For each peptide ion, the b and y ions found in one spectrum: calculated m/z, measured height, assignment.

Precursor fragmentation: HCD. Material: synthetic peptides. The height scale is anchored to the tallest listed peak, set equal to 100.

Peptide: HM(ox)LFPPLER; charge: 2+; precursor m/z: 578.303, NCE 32
611.351(100.0%) y5;
871.504(75.2%) y7;
758.420(37.9%) y6;
285.102(36.6%) b2;
175.119(19.0%) y1;
1018.539(17.1%) y8;
545.254(16.8%) b4;
398.186(12.0%) b3;
514.298(7.6%) y4;
509.773(2.7%) y8 2+;
306.179(2.4%) y5 2+;
321.657(1.9%) b5 2+;
370.183(1.6%) b6 2+;
304.162(1.4%) y2;
981.486(1.2%) b8;
379.713(0.9%) y6 2+;
642.307(0.7%) b5

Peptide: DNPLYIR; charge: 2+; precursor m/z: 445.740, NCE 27
331.205(100.0%) y5 2+;
661.403(95.7%) y5;
451.266(45.7%) y3;
564.350(27.1%) y4;
230.077(21.3%) b2;
288.203(10.8%) y2;
175.119(6.7%) y1;
327.130(3.1%) b3;
440.214(0.8%) b4;
388.227(0.6%) y6 2+

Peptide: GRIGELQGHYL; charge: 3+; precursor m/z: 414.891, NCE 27
513.278(100.0%) b5;
489.246(29.9%) y4;
626.362(23.7%) b6;
617.304(22.5%) y5;
384.235(11.6%) b4;
432.224(8.2%) y3;
132.102(5.5%) y1;
214.130(5.0%) b2;
313.685(5.0%) b6 2+;
295.165(4.8%) y2;
257.143(4.7%) b5 2+;
365.698(4.5%) y6 2+;
730.388(4.2%) y6;
309.156(3.6%) y5 2+;
327.214(3.3%) b3;
474.754(1.7%) b9 2+;
556.286(1.0%) b10 2+

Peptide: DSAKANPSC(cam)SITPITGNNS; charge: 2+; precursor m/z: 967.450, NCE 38
587.278(100.0%) b6;
702.342(78.2%) y7;
473.235(68.2%) b5;
203.066(51.5%) b2;
492.205(42.7%) y5;
220.093(36.0%) y2;
684.331(28.1%) b7;
402.198(21.5%) b4;
1018.426(18.5%) b10;
1131.510(16.5%) b11;
1232.558(14.2%) b12;
803.389(13.8%) y8;
334.136(13.7%) y3;
771.363(13.5%) b8;
391.157(13.1%) y4;
931.394(12.1%) b9;
616.782(9.9%) b12 2+

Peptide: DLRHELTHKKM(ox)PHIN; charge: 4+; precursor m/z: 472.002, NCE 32
547.288(100.0%) b13 3+;
133.061(64.6%) y1;
326.164(38.5%) b5 2+;
522.278(34.9%) b4;
651.321(25.4%) b5;
261.643(24.5%) b4 2+;
246.145(21.9%) y2;
385.219(20.6%) b3;
377.540(18.7%) b9 3+;
382.706(18.3%) b6 2+;
565.807(17.7%) b9 2+;
480.257(17.5%) y4;
584.982(17.3%) b14 3+;
561.298(17.0%) y9 2+;
383.204(16.3%) y3;
229.118(11.5%) b2;
510.774(11.2%) y8 2+;
420.239(10.8%) b10 3+;
617.840(10.6%) y10 2+;
442.245(10.1%) y7 2+;
501.759(8.7%) b8 2+;
865.453(8.5%) b7;
433.230(7.4%) b7 2+;
378.197(7.4%) y6 2+;
552.963(6.8%) y13 3+;
469.250(6.4%) b11 3+;
755.387(5.8%) y6;
764.405(5.7%) b6;
627.292(5.6%) y5;
682.361(4.1%) y11 2+;
455.243(3.8%) y11 3+;
1002.512(3.1%) b8;
883.482(2.8%) y7;
820.428(2.4%) b13 2+;
412.229(2.2%) y10 3+

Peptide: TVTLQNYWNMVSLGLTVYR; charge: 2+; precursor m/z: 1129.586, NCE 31
908.520(100.0%) y8;
708.404(74.7%) y6;
1438.751(65.0%) y12;
1252.672(61.4%) y11;
1007.588(52.6%) y9;
201.123(33.2%) b2;
1138.629(31.9%) y10;
302.171(31.5%) b3;
338.182(28.8%) y2;
821.488(27.1%) y7;
538.298(16.6%) y4;
1601.814(16.4%) y13;
1715.857(13.6%) y14;
437.251(11.8%) y3;
175.119(10.2%) y1

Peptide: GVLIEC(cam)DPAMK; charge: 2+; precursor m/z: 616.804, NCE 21
850.343(100.0%) y7;
538.759(69.9%) y9 2+;
270.181(69.3%) b3;
963.427(54.6%) y8;
721.301(33.8%) y6;
383.265(26.7%) b4;
482.217(22.2%) y8 2+;
446.243(15.8%) y4;
1076.511(15.7%) y9;
512.308(13.0%) b5;
157.097(12.3%) b2;
561.270(7.7%) y5;
1086.496(7.0%) b10;
147.113(6.8%) y1;
787.365(6.0%) b7;
672.339(3.6%) b6;
425.675(3.2%) y7 2+;
278.153(2.4%) y2;
955.455(1.9%) b9;
588.294(1.3%) y10 2+

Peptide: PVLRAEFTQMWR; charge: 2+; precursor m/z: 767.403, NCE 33
175.119(100.0%) y1;
1068.493(65.3%) y8;
197.128(50.8%) b2;
868.413(47.6%) y6;
1173.609(39.7%) b10;
1042.568(35.1%) b9;
1359.688(28.4%) b11;
997.456(26.0%) y7;
666.393(25.8%) b6;
466.314(22.3%) b4;
813.462(18.4%) b7;
669.343(15.9%) y10 2+;
492.239(15.0%) y3;
721.345(12.4%) y5;
620.297(12.2%) y4;
914.509(10.7%) b8;
521.788(10.2%) b9 2+;
310.213(10.0%) b3;
718.877(9.7%) y11 2+

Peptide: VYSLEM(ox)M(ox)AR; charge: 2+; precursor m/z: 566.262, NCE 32
869.386(100.0%) y7;
669.269(50.4%) y5;
263.139(47.9%) b2;
782.354(25.8%) y6;
540.227(22.4%) y4;
350.171(18.0%) b3;
1032.449(12.1%) y8;
391.680(10.8%) y6 2+;
516.728(8.6%) y8 2+;
393.191(7.1%) y3;
175.119(6.9%) y1;
435.196(6.0%) y7 2+;
246.156(5.9%) y2;
335.138(4.2%) y5 2+;
463.255(0.5%) b4;
270.617(0.4%) y4 2+;
592.298(0.4%) b5